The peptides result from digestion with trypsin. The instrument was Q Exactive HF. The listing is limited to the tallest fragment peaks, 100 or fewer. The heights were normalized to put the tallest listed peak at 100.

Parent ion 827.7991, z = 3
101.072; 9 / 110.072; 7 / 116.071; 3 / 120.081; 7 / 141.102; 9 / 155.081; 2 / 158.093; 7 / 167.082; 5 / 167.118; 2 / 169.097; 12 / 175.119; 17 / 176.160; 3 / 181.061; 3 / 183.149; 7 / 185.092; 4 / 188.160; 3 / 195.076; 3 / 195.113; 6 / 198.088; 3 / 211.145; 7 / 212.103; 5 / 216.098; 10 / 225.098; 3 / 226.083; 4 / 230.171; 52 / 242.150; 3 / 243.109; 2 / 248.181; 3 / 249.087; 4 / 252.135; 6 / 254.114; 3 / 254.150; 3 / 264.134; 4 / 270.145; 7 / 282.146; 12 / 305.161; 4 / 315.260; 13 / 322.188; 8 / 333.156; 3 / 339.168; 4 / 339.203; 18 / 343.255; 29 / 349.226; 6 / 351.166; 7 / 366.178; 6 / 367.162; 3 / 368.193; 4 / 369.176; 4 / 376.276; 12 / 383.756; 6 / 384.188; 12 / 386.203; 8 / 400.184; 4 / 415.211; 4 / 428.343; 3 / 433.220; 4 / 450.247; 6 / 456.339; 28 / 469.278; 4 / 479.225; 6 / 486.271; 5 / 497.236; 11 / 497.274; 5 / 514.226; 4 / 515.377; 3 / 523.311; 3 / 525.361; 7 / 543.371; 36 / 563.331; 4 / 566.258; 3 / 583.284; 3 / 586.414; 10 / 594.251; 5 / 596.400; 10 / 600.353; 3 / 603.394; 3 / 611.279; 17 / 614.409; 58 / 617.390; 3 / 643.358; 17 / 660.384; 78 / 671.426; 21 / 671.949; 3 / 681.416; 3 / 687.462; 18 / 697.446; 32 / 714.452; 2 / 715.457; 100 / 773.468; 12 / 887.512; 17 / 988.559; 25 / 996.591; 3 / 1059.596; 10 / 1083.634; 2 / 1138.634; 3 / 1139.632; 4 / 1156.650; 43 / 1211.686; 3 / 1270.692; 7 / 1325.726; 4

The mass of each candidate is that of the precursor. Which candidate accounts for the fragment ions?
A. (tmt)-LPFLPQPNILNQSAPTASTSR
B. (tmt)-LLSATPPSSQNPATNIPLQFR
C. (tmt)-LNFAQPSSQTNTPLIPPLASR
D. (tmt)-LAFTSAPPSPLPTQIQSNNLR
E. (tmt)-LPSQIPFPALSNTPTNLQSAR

B, peptide (tmt)-LLSATPPSSQNPATNIPLQFR. Series b and y, matched ions: 2 for A, 20 for B, 2 for C, 2 for D and 2 for E.

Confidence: 0.99
Annotated peaks:
175.119 → y1
322.188 → y2
450.247 → y3
563.331 → y4
660.384 → y5
773.468 → y6
887.512 → y7
988.559 → y8
1059.596 → y9
1156.650 → y10
1270.692 → y11
343.255 → b1
456.339 → b2
543.371 → b3
614.409 → b4
715.457 → b5
996.591 → b8
1083.634 → b9
1211.686 → b10
1325.726 → b11
158.093 → y1-NH3
305.161 → y2-NH3
433.220 → y3-NH3
643.358 → y5-NH3
486.271 → y8-NH3(2+)
1138.634 → y10-H2O
1139.632 → y10-NH3
525.361 → b3-H2O
596.400 → b4-H2O
697.446 → b5-H2O
315.260 → a1
428.343 → a2
515.377 → a3
586.414 → a4
687.462 → a5
141.102 → internal PA-CO
167.082 → internal PS-H2O
167.118 → internal PP-CO
169.097 → internal PA
183.149 → internal IP-CO
185.092 → internal PS
195.113 → internal PP
198.088 → internal SQ-H2O
211.145 → internal IP
212.103 → internal NP
216.098 → internal SQ
242.150 → internal LQ
243.109 → internal QN
252.135 → internal ATP-H2O
264.134 → internal PPS-H2O
270.145 → internal ATP
282.146 → internal PPS
339.203 → internal PLQ
369.176 → internal PPSS
384.188 → internal NPAT
400.184 → internal PSSQ
497.236 → internal PPSSQ
497.274 → internal PATNI
514.226 → internal PSSQN
611.279 → internal PPSSQN
101.072 → imm. Q
120.081 → imm. F
230.171 → tag ion